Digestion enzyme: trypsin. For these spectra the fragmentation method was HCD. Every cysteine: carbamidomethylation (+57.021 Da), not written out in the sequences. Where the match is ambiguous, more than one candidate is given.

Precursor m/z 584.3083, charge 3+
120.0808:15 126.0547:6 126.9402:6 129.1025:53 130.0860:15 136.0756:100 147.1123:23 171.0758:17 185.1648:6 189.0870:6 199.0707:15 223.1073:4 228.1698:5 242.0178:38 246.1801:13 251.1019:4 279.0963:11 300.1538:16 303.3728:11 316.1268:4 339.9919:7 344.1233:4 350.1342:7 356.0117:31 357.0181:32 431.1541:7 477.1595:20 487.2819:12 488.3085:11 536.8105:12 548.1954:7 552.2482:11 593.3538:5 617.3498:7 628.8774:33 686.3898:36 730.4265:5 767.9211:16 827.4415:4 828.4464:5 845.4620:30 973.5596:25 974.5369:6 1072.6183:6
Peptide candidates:
#1 ESYDALVKDLEELVK (99%)
Modifications: none
Molecular formula: C78H127N17O28
Matched intensity: 72%
Bonds covered: 12 of 14
Neutral mass: 1749.903 Da
Termini: one end was not made by the enzyme
Ions assigned:
m/z 136.0756: immonium Y
m/z 129.1025: y1-H2O
m/z 686.3898: y12²⁺
m/z 628.8774: y11²⁺
m/z 845.4620: y7
m/z 973.5596: y8
m/z 147.1123: y1
m/z 477.1595: b4-H2O
m/z 300.1538: int DAL
m/z 767.9211: y13²⁺
m/z 130.0860: y1-NH3
m/z 199.0707: b2-H2O
m/z 246.1801: y2
m/z 487.2819: y8²⁺
m/z 536.8105: y9²⁺
m/z 279.0963: int YD
m/z 488.3085: y4
m/z 617.3498: y5
m/z 548.1954: b5-H2O
m/z 350.1342: int YDA
m/z 189.0870: a2
m/z 1072.6183: y9
m/z 228.1698: y2-H2O
m/z 828.4464: y7-NH3
m/z 593.3538: y10²⁺
m/z 730.4265: y6
m/z 223.1073: int SY-CO
m/z 827.4415: y7-H2O
m/z 251.1019: int SY